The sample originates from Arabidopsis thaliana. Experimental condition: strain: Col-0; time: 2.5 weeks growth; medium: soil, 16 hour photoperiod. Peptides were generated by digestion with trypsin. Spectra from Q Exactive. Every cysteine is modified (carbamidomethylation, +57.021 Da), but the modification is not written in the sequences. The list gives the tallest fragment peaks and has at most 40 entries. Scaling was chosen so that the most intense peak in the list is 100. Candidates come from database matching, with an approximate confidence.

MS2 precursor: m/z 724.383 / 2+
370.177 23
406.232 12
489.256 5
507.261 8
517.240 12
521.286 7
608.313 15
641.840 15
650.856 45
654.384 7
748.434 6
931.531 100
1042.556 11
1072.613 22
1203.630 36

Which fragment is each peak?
[(507.261, "y4"), (608.313, "y5 +T"), (931.531, "y8 +PLL"), (1203.630, "y11 +GSQ"), (650.856, "y12++ +P"), (517.240, "b5"), (1042.556, "b10"), (489.256, "y4-H2O"), (521.286, "y9-H2O++"), (641.840, "y12-H2O++"), (654.384, "int. PLLTTQ")]

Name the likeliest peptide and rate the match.
FPGSQPLLTTQMK, confident